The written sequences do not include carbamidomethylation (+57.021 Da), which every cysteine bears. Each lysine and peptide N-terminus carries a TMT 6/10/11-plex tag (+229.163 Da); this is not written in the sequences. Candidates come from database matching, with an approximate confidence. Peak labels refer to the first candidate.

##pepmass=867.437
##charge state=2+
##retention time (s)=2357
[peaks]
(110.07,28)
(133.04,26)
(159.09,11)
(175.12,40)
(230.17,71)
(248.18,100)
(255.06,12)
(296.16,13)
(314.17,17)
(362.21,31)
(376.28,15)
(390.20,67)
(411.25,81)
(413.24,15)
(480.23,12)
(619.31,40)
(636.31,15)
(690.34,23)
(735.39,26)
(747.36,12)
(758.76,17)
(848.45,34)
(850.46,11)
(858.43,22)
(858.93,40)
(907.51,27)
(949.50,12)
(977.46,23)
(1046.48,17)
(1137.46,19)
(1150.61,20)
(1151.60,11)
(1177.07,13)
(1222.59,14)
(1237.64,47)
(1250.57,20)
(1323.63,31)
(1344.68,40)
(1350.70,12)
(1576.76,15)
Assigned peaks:
m/z 110.07: immonium H
m/z 133.04: immonium C(cam)
m/z 175.12: y1+
m/z 230.17: whole tag
m/z 362.21: a1+
m/z 390.20: b1+
m/z 411.25: y3+
m/z 480.23: int. NAFF
m/z 858.43: precursor-H2O++
m/z 858.93: precursor-NH3++
m/z 1323.63: b9+
m/z 1344.68: y11+
Proposed sequence: CPENAFFLDHVR (90%)
Modified residues: only the fixed ones; Bonds covered: 3 of 11; Protein: Unconventional myosin-Ic (Myo1c, Q63355); Protein positions: 783-794; Observed mass: 1732.859 Da; Order not fixed by the main ion series: P2-D9, H10-V11

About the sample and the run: The biological material was derived from Rattus norvegicus. The sample: material: adenohypophysis; multiplexed conditions: negative control and GnRH (gonadorelin) treated. Proteins were subjected to digestion with trypsin. For these measurements the instrument was Q Exactive HF and fragmentation was done by HCD.